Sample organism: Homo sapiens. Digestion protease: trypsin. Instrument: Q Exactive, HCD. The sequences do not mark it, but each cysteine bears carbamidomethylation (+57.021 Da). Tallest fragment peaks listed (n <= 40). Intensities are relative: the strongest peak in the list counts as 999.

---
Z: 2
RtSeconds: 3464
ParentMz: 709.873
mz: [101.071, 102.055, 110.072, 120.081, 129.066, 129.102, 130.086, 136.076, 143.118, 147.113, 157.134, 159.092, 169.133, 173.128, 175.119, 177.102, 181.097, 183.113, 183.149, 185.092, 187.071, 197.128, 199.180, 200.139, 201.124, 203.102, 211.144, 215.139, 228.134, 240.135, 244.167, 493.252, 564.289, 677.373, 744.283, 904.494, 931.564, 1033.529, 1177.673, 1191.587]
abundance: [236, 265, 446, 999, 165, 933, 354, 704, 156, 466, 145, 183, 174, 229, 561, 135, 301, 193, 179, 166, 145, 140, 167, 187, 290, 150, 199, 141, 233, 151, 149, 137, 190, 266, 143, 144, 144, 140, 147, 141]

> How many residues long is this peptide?
It has 14 residues.

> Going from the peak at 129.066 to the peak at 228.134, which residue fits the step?
The gap amounts to 99.068; the matching residue is valine (V) at residue mass 99.068.

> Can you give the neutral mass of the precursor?
(m/z − 1.00728) × 2 = 1417.731 Da.

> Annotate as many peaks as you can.
101.071: a2+, 102.055: imm E, 120.081: imm F, 129.066: b2+, 175.119: y1+, 200.139: a3+, 228.134: b3+, 493.252: y4+, 564.289: y5+, 677.373: y6+, 904.494: y8+

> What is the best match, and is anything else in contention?
1. GAVSAEQVIAGFNR [99%]

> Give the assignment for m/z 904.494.
Identity of m/z 904.494: y8+ - the last 8 residues (QVIAGFNR), charge 1+.

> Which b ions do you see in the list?
b2 and b3.

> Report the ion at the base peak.
m/z 120.081, ion imm F, the immonium ion of phenylalanine.